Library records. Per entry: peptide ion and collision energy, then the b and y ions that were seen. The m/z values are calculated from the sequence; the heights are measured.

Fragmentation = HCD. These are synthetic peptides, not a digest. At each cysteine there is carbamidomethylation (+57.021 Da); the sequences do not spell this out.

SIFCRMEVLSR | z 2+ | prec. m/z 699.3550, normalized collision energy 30
175.119 100 y1
201.123 54 b2
262.151 17 y2
375.235 18 y3
474.303 66 y4
599.297 14 y9²⁺
603.346 15 y5
664.324 13 b5
734.387 51 y6
924.407 61 b7
1023.475 46 b8
1136.559 35 b9
1223.591 61 b10

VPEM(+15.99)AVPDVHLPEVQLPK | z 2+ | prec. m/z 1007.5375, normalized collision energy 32
147.113 12 y1
197.128 14 b2
244.166 51 y2
326.171 18 b3
357.250 9 y3
473.206 10 b4
544.244 74 b5
546.263 7 b10²⁺
580.345 4 y10²⁺
584.377 5 y5
602.805 6 b11²⁺
643.312 38 b6
686.385 14 y12²⁺
715.853 7 b13²⁺
765.387 6 b14²⁺
810.472 56 y7
829.416 23 b15²⁺
844.956 4 y15²⁺
855.392 7 b8
885.958 5 b16²⁺
954.460 4 b9
958.003 12 y17²⁺
1060.615 13 y9
1091.519 15 b10
1159.683 17 y10
1204.603 18 b11
1274.710 3 y11
1371.763 100 y12
1430.698 6 b13
1470.832 8 y13
1541.869 5 y14
1770.909 5 b16

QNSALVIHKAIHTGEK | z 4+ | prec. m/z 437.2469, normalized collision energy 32
147.113 28 y1
243.109 3 b2
276.155 3 y2
286.145 10 y5²⁺
333.177 15 y3
340.858 20 y9³⁺
378.206 3 y7²⁺
378.552 19 y10³⁺
411.575 19 y11³⁺
434.225 37 y4
442.253 23 y8²⁺
449.270 21 y12³⁺
472.949 3 y13³⁺
501.960 2 y14³⁺
510.783 100 y9²⁺
514.262 2 b5
567.325 60 y10²⁺
571.283 20 y5
616.859 37 y11²⁺
673.401 25 y12²⁺
684.367 11 y6
708.920 7 y13²⁺
752.436 2 y14²⁺
755.405 45 y7
883.500 38 y8
1020.559 11 y9
1133.643 2 y10